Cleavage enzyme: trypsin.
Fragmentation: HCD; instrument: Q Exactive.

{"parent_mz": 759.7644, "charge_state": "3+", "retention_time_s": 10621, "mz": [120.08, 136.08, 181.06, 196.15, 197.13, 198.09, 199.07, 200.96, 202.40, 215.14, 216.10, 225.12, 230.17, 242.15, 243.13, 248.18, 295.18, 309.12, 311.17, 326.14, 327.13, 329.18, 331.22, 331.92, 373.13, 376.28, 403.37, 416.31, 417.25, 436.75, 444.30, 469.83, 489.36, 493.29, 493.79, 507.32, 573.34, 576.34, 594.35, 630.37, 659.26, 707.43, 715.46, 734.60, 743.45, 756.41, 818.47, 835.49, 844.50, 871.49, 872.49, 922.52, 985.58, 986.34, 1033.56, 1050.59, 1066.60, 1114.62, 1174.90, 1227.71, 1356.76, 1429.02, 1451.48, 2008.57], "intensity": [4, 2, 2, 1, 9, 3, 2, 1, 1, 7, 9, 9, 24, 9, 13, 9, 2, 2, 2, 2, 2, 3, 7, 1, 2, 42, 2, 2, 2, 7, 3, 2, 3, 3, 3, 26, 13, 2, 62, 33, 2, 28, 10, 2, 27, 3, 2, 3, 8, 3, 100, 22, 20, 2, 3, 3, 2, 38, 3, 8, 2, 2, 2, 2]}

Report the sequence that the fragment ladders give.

Precursor m/z 759.7644, charge 3+, neutral mass 2276.271 Da.

y series, read from the C-terminus, beginning at water plus a proton (19.018):
y1 376.28: +357.26 = K(+229.16)
y2 507.32: +131.04 = M
y3 594.35: +87.03 = S
y4 707.43: +113.08 = L/I
y5 835.49: +128.06 = Q
y6 922.52: +87.03 = S
y7 1050.59: +128.07 = Q
Between the last y ion and the whole peptide (MH+): 1226.69 = a gap, left open

b series, N-terminal residue first, counted from a proton (1.007):
b1 331.22: +330.21 = T with the terminal +229.16
b2 444.30: +113.08 = L/I
b3 573.34: +129.04 = maybe E
b4 630.37: +57.03 = G
b5 743.45: +113.08 = L/I
b6 872.49: +129.04 = E
b7 985.58: +113.09 = L/I
b8 1114.62: +129.04 = E
b9 1227.71: +113.09 = L/I

These steps get as far as [TMT6plex]-TL<gap 129.04>GLELELQSQLSMK[TMT6plex], leaving the gaps open. L is written for L/I.

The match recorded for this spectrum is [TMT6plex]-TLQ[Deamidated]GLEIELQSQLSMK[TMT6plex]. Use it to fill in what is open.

Q[Deamidated] accounts for the 129.04 gap (calc. 129.043).
The peptide's calculated mass is 2276.270 Da.

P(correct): 90%
Close rivals: [TMT6plex]-TIQ[Deamidated]GLEIELQSQLSMK[TMT6plex] 10%
Identified fragments under the best match:
198.09 → int QS-H2O
215.14 → int LQ[Deamidated]-CO
216.10 → int QS
230.17 → whole tag
242.15 → int LQ
243.13 → int LQ[Deamidated]
311.17 → int LQS-H2O
329.18 → int LQS
331.22 → b1
376.28 → y1
416.31 → a2
444.30 → b2
507.32 → y2
573.34 → b3
576.34 → y3-H2O
594.35 → y3
630.37 → b4
707.43 → y4
715.46 → a5
743.45 → b5
818.47 → y5-NH3
835.49 → y5
844.50 → a6
872.49 → b6
922.52 → y6
985.58 → b7
1033.56 → y7-NH3
1050.59 → y7
1114.62 → b8
1227.71 → b9